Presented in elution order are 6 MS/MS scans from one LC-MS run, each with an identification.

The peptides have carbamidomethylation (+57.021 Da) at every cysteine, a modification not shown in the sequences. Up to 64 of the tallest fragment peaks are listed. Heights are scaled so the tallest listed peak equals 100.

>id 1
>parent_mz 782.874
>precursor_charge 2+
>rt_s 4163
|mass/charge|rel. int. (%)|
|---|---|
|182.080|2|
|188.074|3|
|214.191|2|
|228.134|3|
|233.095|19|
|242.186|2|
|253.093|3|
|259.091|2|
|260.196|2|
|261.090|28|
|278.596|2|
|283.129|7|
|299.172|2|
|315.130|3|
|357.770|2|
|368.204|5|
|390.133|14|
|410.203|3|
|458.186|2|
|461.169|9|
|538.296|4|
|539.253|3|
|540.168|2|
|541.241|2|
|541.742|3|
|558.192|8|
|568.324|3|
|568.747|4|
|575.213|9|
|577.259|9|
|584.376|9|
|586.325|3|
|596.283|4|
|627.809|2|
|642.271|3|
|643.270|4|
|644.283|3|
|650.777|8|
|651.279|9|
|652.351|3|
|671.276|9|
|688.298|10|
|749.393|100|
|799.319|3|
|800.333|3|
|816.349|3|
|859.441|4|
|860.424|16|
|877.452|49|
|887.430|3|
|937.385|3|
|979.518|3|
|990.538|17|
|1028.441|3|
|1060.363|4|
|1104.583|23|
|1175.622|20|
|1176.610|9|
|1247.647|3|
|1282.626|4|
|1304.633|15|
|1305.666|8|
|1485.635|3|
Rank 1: MEEANIQPNRVTY
Probability correct: 0.99
Not ruled out: none in contention
Molecular formula: C66H105N19O23S; Intensity explained: 71%; Species: Homo sapiens
Ions assigned:
- y6, 749.39
- y7, 877.45
- b2, 261.09
- y9, 1104.58
- y10, 1175.62
- a2, 233.10
- y8, 990.54
- y7-NH3, 860.42
- b3, 390.13
- b6, 688.30
- b5, 575.21
- b4, 461.17
- b6-NH3, 671.28
- b5-NH3, 558.19
- y2, 283.13
- int PNR, 368.20
- b11, 1282.63
- y4, 538.30
- y7-H2O, 859.44
- int PNRVT, 568.32
- int EAN, 315.13
- b7-NH3, 799.32
- b7, 816.35
- int NI, 228.13
- int ANI, 299.17
- int EE, 259.09
- y1, 182.08

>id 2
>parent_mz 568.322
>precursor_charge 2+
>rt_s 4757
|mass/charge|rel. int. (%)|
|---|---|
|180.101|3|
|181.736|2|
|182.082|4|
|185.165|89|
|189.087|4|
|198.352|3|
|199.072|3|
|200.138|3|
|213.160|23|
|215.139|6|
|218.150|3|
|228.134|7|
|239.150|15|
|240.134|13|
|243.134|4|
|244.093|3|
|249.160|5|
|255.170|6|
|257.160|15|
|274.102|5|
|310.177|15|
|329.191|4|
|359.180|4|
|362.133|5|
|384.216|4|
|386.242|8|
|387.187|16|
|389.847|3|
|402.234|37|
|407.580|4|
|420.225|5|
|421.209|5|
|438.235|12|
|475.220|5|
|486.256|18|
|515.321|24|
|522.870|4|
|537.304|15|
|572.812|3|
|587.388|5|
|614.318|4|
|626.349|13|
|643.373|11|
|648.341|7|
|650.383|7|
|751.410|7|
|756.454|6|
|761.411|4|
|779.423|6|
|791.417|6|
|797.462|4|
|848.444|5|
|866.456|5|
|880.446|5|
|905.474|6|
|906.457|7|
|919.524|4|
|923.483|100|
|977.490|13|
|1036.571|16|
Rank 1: VIGSELVQKY
Probability correct: 0.99
Not ruled out: none in contention
Molecular formula: C52H86N12O16; Intensity explained: 61%; Species: Homo sapiens
Ions assigned:
- y8, 923.48
- a2, 185.17
- b2, 213.16
- b5, 486.26
- y9, 1036.57
- int IGSE, 387.19
- int QK, 257.16
- y2, 310.18
- y4, 537.30
- y3, 438.24
- int VQ, 228.13
- y8-NH3, 906.46
- y5, 650.38
- int EL-CO, 215.14
- y8-H2O, 905.47
- y6, 779.42
- y7, 866.46
- int GSE, 274.10
- y7-H2O, 848.44
- y3-H2O, 420.23
- y3-NH3, 421.21
- int EL, 243.13
- y6-H2O, 761.41
- y1, 182.08
- int VQ-CO, 200.14

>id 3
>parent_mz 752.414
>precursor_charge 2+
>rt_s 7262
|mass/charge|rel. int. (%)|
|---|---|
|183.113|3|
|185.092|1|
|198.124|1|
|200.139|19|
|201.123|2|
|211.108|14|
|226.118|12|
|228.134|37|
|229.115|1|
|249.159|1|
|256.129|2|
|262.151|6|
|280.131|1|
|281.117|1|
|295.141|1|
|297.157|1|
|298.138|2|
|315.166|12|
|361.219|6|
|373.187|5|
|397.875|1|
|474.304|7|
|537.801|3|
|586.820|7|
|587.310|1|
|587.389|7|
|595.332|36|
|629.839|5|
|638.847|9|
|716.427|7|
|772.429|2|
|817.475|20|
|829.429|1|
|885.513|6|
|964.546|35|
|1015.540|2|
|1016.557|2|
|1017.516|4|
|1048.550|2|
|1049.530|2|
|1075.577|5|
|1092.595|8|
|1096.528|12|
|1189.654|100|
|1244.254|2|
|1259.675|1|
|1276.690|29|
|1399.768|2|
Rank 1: NLSPQFTQ(deam)LLVSR
Probability correct: 0.99
Not ruled out: none in contention
Molecular formula: C67H110N18O21; Intensity explained: 89%; Species: Homo sapiens
Ions assigned:
- y10, 1189.65
- b2, 228.13
- y10²⁺, 595.33
- y8, 964.55
- y11, 1276.69
- y7, 817.48
- a2, 200.14
- b2-NH3, 211.11
- int PQ, 226.12
- b3, 315.17
- y11²⁺, 638.85
- y9, 1092.60
- y4, 474.30
- y10-NH3²⁺, 586.82
- y5, 587.39
- y6, 716.43
- y3, 361.22
- y2, 262.15
- y9-NH3, 1075.58
- int PQF, 373.19
- y11-H2O²⁺, 629.84
- y9-H2O²⁺, 537.80
- int LS-H2O, 183.11
- int LS, 201.12
- b3-NH3, 298.14
- b3-H2O, 297.16
- int SP, 185.09
- int PQ-CO, 198.12

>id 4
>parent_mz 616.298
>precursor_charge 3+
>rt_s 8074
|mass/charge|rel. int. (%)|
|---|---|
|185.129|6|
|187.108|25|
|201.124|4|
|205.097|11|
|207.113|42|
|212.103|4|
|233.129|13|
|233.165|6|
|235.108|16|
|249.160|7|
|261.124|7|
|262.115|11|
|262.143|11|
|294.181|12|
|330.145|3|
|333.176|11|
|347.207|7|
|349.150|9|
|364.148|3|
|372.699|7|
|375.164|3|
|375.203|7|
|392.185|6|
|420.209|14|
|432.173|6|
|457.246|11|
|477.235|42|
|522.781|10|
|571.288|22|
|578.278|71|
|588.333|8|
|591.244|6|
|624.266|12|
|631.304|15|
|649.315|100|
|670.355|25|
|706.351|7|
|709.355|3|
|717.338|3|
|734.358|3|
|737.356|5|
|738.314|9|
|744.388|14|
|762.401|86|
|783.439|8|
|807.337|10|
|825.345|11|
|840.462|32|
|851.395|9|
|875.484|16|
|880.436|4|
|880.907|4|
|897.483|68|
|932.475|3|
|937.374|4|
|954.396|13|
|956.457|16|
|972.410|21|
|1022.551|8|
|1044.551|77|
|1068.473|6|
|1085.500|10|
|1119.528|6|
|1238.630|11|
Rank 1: SFNPYSEFILATGSADK
Probability correct: 0.99
Not ruled out: none in contention
Molecular formula: C84H123N19O28; Intensity explained: 58%
Ions assigned:
- y7, 649.32
- y8, 762.40
- y6, 578.28
- a2, 207.11
- y5, 477.24
- b8, 972.41
- y9, 875.48
- b2, 235.11
- y7-H2O, 631.30
- y4, 420.21
- y8-H2O, 744.39
- b8-H2O, 954.40
- int PY-CO, 233.13
- int PYSEF, 624.27
- y12, 1238.63
- b7, 825.35
- y3, 333.18
- y2, 262.14
- b9, 1085.50
- b7-H2O, 807.34
- b3, 349.15
- y10, 1022.55
- int PY, 261.12
- y8-H2O²⁺, 372.70
- b9-NH3, 1068.47
- int LA, 185.13
- int PYSEFI, 737.36
- y16²⁺, 880.44
- int NP, 212.10
- int SEF, 364.15
- int NPY, 375.16

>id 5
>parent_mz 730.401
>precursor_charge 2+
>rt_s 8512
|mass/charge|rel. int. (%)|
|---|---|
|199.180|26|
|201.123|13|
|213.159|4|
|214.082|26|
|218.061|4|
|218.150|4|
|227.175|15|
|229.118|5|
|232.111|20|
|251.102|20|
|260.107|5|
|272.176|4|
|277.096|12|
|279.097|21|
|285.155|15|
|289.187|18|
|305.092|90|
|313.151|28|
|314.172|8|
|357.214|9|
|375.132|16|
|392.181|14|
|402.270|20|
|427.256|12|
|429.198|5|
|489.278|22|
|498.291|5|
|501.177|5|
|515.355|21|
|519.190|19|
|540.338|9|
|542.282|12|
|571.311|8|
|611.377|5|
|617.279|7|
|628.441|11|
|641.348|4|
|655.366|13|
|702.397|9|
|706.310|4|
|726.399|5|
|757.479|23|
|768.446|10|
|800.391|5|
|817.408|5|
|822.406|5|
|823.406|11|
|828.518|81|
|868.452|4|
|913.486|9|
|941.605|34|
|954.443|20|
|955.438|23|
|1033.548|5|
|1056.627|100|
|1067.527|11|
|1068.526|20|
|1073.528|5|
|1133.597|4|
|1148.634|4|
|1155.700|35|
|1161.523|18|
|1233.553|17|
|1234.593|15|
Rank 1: SGCVDIAEILLAAK
Probability correct: 0.99
Not ruled out: none in contention
Molecular formula: C63H110N16O21S; Intensity explained: 58%; Species: Homo sapiens
Ions assigned:
- y10, 1056.63
- b3, 305.09
- y8, 828.52
- y11, 1155.70
- y9, 941.61
- int IL-CO, 199.18
- y7, 757.48
- y5, 515.36
- y4, 402.27
- int CV-CO, 232.11
- b5, 519.19
- y3, 289.19
- int CVD, 375.13
- int IL, 227.18
- y2-NH3, 201.12
- a3, 277.10
- int IAEI, 427.26
- y6, 628.44
- int IAE, 314.17
- int DIAE, 429.20
- b5-H2O, 501.18
- int DI, 229.12
- int CV, 260.11
- y2, 218.15
- int GC, 218.06

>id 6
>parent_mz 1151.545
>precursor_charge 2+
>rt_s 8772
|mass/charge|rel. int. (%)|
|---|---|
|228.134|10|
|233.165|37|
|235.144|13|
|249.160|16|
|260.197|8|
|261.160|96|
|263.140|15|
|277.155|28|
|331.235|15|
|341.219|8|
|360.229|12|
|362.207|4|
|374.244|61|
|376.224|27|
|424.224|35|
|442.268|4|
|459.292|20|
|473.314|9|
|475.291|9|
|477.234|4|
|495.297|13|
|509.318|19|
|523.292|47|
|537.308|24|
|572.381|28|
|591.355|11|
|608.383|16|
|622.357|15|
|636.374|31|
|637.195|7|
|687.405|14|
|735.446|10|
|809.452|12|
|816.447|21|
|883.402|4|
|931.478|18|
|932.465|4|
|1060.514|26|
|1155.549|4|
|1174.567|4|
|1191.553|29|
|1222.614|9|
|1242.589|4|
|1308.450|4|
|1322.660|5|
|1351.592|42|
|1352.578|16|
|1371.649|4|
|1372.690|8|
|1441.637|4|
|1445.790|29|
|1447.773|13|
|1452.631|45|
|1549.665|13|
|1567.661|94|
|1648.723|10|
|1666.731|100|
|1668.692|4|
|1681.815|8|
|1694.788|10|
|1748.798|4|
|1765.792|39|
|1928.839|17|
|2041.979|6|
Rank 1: IFLYVVDTCMEDEDLQALK
Probability correct: 0.99
Not ruled out: none in contention
Molecular formula: C102H160N22O34S2; Intensity explained: 81%; Species: Homo sapiens
Ions assigned:
- y14, 1666.73
- b2, 261.16
- y13, 1567.66
- b3, 374.24
- int FLYV, 523.29
- y12, 1452.63
- y11, 1351.59
- y15, 1765.79
- a2, 233.17
- int FLY, 424.22
- b5, 636.37
- y10, 1191.55
- y5, 572.38
- int LY, 277.16
- int LYV, 376.22
- y9, 1060.51
- b4, 537.31
- y7, 816.45
- y4, 459.29
- y8, 931.48
- y16, 1928.84
- a5, 608.38
- int LY-CO, 249.16
- int YV, 263.14
- y3, 331.24
- y6, 687.41
- y13-H2O, 1549.67
- int YV-CO, 235.14
- b6, 735.45
- y14-H2O, 1648.72
- int LYVV, 475.29
- y2, 260.20
- int YVV, 362.21
- b11, 1371.65
- int YVVD, 477.23
- y4-NH3, 442.27
- y15²⁺, 883.40
- b10, 1242.59

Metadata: Organism: Homo sapiens. Experimental condition: run type: fraction series; material: cell lysate tryptic digest; method: 2D SCX-RP UHPLC-MS/MS, long gradients; fraction: SCX 20 mM salt step. The data were collected using HCD fragmentation.